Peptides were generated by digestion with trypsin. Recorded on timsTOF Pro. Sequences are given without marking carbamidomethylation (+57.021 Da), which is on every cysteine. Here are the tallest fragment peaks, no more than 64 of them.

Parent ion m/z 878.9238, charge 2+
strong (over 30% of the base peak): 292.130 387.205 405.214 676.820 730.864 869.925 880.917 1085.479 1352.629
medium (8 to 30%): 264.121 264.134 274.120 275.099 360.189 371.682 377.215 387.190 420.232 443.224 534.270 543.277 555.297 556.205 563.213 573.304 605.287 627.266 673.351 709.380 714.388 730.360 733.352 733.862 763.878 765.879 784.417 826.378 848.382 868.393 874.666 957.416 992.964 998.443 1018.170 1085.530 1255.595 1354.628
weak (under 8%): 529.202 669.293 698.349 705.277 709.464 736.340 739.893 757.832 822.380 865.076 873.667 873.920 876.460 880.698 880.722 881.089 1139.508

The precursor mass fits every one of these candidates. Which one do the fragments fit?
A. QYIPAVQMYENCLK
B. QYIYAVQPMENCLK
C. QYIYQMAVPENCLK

A
Looking at matched b and y ions, we get 11 for A, 7 for B and 7 for C.

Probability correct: 0.99
Fragment annotation: 264.134: a2; 274.120: b2-H2O; 275.099: b2-NH3; 292.130: b2; 377.215: a3; 387.205: b3-H2O; 405.214: b3; 420.232: y3; 534.270: y4; 555.297: b5-H2O; 573.304: b5; 676.820: y11++; 826.378: y6; 869.925: precursor-H2O++; 957.416: y7; 1085.479: y8; 1255.595: y10; 1352.629: y11